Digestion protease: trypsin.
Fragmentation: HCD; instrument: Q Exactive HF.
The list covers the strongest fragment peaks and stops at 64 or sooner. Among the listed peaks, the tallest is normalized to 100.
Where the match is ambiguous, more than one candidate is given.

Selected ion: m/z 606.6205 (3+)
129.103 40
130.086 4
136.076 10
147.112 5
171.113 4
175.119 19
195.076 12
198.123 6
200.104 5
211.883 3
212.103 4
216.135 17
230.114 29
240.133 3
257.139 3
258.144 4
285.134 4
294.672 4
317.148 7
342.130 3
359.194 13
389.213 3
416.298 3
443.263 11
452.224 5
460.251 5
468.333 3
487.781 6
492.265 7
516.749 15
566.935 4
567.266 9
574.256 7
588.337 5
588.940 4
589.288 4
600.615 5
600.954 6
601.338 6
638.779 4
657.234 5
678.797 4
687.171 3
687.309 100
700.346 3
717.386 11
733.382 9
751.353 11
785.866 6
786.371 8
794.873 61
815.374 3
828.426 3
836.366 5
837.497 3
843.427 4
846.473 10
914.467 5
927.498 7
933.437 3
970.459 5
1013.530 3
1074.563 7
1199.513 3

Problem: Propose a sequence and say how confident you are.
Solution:
1) TQSKPEDEADEWARR: confident

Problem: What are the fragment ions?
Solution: 175.119 = y1+; 198.123 = internal-SK-H2O; 212.103 = b2-H2O+; 216.135 = internal-SK; 230.114 = b2+; 294.672 = y4++; 317.148 = b3+; 342.130 = internal-PED; 359.194 = y5++; 452.224 = y7++; 516.749 = y8++; 574.256 = y9++; 588.337 = y4+; 600.615 = precursor-H2O+++; 600.954 = precursor-NH3+++; 638.779 = y10++; 657.234 = internal-PEDEAD; 678.797 = y11-NH3++; 687.309 = y11++; 700.346 = y5-NH3+; 717.386 = y5+; 751.353 = y12++; 785.866 = y13-H2O++; 786.371 = b7+; 794.873 = y13++; 815.374 = y6-NH3+
Probably co-isolated: RKPLNIDHLSDDKLR (3+), giving 416.298 = y3+; 733.382 = y6+; 837.497 = b7+; 846.473 = y7+